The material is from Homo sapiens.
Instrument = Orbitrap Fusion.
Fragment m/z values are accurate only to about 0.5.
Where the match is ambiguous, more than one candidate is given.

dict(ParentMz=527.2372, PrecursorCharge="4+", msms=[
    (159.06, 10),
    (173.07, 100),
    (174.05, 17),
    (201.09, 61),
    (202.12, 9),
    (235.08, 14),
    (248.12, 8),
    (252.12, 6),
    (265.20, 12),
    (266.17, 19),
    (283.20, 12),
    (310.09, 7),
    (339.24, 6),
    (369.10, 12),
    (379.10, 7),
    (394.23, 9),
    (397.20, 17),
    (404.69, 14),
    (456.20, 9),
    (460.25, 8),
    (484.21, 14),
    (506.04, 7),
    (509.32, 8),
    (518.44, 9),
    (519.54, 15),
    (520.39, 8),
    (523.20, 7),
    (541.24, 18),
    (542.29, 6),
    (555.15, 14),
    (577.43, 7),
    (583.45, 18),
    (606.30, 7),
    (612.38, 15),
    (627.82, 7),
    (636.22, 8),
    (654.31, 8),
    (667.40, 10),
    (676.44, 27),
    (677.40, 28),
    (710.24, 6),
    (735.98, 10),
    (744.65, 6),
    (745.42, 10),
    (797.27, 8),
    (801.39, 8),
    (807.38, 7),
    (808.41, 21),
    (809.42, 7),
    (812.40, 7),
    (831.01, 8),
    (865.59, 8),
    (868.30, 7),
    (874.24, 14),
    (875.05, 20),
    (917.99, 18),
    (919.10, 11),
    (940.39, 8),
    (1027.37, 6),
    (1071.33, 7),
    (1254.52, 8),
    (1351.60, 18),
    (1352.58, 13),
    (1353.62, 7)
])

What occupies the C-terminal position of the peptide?
Lysine (K)

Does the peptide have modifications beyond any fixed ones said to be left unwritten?
Yes: a heavy SILAC label on K15 and a heavy SILAC label on K19.

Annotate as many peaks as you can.
  173.07 a2
  201.09 b2
  252.12 b6^2+
  265.20 y2-H2O
  266.17 y2-NH3
  283.20 y2
  339.24 y5^2+
  394.23 y3-H2O
  404.69 y6^2+
  541.24 y4
  542.29 y4 M+1
  577.43 y9^2+
  583.45 y15^3+
  612.38 y16^3+
  627.82 y10^2+
  636.22 y17^3+
  667.40 y11-H2O^2+
  676.44 y11^2+
  677.40 y5
  735.98 y12-H2O^2+
  808.41 y6
  809.42 y6 M+1
  831.01 y14^2+
  865.59 y15-H2O^2+
  874.24 y15^2+
  917.99 y16^2+
  1254.52 y10
  1351.60 y11
  1352.58 y11 M+1

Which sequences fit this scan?
AEASSGDHPTDTEMK(+8)EEQK(+8) (99%)